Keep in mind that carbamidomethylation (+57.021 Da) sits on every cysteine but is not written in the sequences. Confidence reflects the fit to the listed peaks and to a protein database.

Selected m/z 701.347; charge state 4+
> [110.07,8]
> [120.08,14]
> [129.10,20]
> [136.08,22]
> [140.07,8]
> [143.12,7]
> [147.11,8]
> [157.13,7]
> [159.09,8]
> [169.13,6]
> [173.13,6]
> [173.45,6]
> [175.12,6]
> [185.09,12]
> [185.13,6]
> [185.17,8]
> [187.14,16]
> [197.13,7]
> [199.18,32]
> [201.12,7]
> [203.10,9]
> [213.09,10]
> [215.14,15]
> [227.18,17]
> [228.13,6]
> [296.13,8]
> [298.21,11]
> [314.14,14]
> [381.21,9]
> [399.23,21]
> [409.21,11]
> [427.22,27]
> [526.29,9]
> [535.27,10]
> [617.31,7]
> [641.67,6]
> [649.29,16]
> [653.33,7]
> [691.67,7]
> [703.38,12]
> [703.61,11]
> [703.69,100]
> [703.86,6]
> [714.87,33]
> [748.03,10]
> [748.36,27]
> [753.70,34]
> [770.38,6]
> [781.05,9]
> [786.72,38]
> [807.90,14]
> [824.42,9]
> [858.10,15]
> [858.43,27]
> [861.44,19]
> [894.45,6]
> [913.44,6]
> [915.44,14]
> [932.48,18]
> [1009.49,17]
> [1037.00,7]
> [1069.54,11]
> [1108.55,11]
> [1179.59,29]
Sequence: ETTIVWDKNTGEPVYHAIVWQCR (high)
PTMs: only the fixed ones | Calculated mass: 2801.3595 Da | Explained intensity: 56% | Backbone bonds with an ion: 16 of 22 | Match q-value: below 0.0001 | Observed mass: 2801.359 Da | Stretches of unproven order: E1-T2, G11-E12, P13-Y15, W20-C22
Assignments: {"immonium H": 110.07, "immonium Y": 136.08, "AI-CO internal": 157.13, "immonium W": 159.09, "PV-CO internal": 169.13, "y1": 175.12, "AI internal": 185.13, "TI-CO internal": 187.14, "PV internal": 197.13, "a2": 203.10, "b2-H2O": 213.09, "TI internal": 215.14, "b3-H2O": 314.14, "b4-H2O": 427.22, "b5-H2O": 526.29, "y8++": 535.27, "y4": 649.29, "y16+++": 653.33, "y17+++": 691.67, "y11++": 714.87, "y5": 748.36, "y18+++": 753.70, "y12-H2O++": 770.38, "y19+++": 786.72, "y13++": 807.90, "y20+++": 824.42, "y21+++": 858.10, "y14++": 858.43, "y6": 861.44, "y15++": 915.44, "y7": 932.48, "y17++": 1037.00, "y8": 1069.54, "y19++": 1179.59}

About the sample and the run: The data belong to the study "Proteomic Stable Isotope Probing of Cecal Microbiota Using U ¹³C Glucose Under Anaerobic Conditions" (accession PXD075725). Proteomic stable isotope probing was used to identify active members of mouse cecal microbiota that assimilate carbon from glucose. Cecal microbiota were incubated anaerobically in deoxygenated M9 medium with 100% U-13C glucose, and proteins were analysed by metaproteomics to measure 13C incorporation. Sample details: organism: mouse cecal microbiota; treatment: 100% U-13C glucose labelling; medium: deoxygenated M9 medium with 0.3 g/L sodium thioglycolate; setting: anaerobic incubation. Digestion protease: trypsin. Spectra from Orbitrap Fusion Lumos, fragmentation method HCD.